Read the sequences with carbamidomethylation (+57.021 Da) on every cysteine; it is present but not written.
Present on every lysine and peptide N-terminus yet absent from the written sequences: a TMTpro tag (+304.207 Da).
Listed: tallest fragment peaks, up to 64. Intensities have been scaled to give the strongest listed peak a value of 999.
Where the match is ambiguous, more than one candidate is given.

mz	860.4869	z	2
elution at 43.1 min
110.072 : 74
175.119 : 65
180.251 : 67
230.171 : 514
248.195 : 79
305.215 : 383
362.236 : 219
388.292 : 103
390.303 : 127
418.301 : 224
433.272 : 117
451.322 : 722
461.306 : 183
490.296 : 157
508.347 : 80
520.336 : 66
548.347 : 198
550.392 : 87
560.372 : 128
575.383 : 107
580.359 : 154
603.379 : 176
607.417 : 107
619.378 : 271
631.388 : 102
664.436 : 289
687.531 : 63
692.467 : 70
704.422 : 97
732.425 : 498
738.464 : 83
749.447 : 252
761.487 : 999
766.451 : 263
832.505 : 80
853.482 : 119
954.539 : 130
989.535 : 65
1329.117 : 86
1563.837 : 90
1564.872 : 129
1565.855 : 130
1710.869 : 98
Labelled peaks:
m/z 305.215: cleaved tag
m/z 362.236: b1
m/z 451.322: y1
m/z 461.306: b2
m/z 520.336: a3
m/z 548.347: b3
m/z 580.359: y2
m/z 619.378: b4
m/z 766.451: b5
m/z 853.482: b6
m/z 954.539: b7
Sequence: GVSAFSTWEK
Estimated confidence: very high
Could also be: nothing close
Elemental formula: C67[13C]14H124N14[15N]4O22
Theoretical neutral mass: 1718.9489 Da
Share of listed intensity explained: 34%
Backbone bonds with an ion: 9 of 9
Precursor neutral mass: 1718.959 Da
Order not shown by the fragments: none

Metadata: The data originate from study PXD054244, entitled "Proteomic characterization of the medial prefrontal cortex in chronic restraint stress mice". The sample is from Mus musculus. Recorded for this sample: material: medial prefrontal cortex. The protease used was trypsin. Spectra from Orbitrap Fusion Lumos.